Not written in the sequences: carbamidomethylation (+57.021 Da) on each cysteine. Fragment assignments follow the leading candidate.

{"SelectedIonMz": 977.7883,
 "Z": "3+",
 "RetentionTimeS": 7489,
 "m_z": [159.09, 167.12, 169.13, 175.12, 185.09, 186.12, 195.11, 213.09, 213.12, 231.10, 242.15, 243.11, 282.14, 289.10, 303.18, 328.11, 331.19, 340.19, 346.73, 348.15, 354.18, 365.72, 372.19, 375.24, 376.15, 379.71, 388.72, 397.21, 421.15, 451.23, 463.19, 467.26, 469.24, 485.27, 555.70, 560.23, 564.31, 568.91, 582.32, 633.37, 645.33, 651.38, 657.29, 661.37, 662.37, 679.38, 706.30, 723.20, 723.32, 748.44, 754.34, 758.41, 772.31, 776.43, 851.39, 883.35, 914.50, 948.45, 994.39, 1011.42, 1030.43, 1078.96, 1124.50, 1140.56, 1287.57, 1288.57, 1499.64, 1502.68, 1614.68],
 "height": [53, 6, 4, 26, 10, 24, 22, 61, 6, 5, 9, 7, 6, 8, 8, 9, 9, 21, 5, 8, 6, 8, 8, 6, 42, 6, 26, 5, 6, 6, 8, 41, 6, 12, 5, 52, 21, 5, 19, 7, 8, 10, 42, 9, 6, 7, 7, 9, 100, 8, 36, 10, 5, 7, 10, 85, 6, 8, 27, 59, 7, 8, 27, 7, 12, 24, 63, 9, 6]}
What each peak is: 175.12 = y1, 303.18 = y2, 723.32 = y5, 883.35 = y6, 1011.42 = y7, 1124.50 = y8, 1287.57 = y9, 1499.64 = y11, 1614.68 = y12, 372.19 = b4, 485.27 = b5, 582.32 = b6, 679.38 = b7, 340.19 = b7^2+, 776.43 = b8, 388.72 = b8^2+, 706.30 = y5-17, 994.39 = y7-17, 354.18 = b4-18, 467.26 = b5-18, 564.31 = b6-18, 661.37 = b7-18, 331.19 = b7-18^2+, 758.41 = b8-18, 379.71 = b8-18^2+, 651.38 = a7, 748.44 = a8, 167.12 = internal-PP-28, 185.09 = internal-PS, 186.12 = internal-GK, 195.11 = internal-PP, 213.09 = internal-DP, 242.15 = internal-IQ, 282.14 = internal-PPS, 289.10 = internal-QC, 328.11 = internal-DPD, 348.15 = internal-PSY, 376.15 = internal-YDP, 421.15 = internal-CPY, 560.23 = internal-PPSYD, 657.29 = internal-PPPSYD
Call: EGGKLPPPPPPSYDPDYIQCPYCQR (secure)
Modifications: only the fixed ones
Share of listed intensity explained: 77%
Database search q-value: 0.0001
Protein match: Zinc finger C2HC domain-containing protein 1A (Zc2hc1a, Q8BJH1)
Residues: 103-127
Species: Mus musculus

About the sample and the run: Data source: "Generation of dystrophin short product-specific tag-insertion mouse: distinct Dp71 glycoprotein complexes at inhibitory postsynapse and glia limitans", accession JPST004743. This sample is of Mus musculus origin. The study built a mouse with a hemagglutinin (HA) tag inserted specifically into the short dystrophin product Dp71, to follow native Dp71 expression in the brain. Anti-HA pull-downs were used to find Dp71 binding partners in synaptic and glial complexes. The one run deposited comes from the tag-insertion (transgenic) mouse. Anti-HA immunoprecipitation of Dp71 complexes from adult mouse brain tissue; LC-MS/MS on a Q Exactive. Digestion of the proteins employed trypsin. Spectra were acquired by HCD fragmentation; the instrument was Q Exactive.